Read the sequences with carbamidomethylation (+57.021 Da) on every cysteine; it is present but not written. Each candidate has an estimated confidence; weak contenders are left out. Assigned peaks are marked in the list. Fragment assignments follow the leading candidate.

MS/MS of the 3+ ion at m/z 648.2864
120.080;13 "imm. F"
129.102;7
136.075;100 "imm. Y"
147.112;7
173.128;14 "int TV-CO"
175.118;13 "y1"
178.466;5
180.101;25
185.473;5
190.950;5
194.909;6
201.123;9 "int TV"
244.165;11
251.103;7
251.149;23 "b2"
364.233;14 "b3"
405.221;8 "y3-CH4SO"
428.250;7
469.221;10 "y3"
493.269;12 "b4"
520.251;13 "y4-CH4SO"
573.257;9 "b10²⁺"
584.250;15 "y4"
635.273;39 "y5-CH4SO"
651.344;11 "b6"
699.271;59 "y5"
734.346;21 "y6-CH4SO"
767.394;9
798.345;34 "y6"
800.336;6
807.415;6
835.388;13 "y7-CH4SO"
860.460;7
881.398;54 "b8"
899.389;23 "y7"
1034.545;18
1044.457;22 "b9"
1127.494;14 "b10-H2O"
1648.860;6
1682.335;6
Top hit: IHLESADDYTVDDFM[Oxidation]R (confidence 99%)
Theoretical neutral mass: 1941.8415 Da
Backbone bonds with an ion: 11 of 15
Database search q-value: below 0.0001
Organism: Caenorhabditis elegans
Neutral mass: 1941.837 Da
Order not fixed by the main ion series: I1-H2, S5-A6, F14-M15

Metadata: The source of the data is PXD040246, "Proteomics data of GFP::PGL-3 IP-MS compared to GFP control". Material from Caenorhabditis elegans was analysed. Experimental condition: material: embryos; treatment: heat stress (26 °C); extract: GFP-Trap immunoprecipitation. The sample was digested using trypsin. Measured on Orbitrap Exploris 480 (HCD).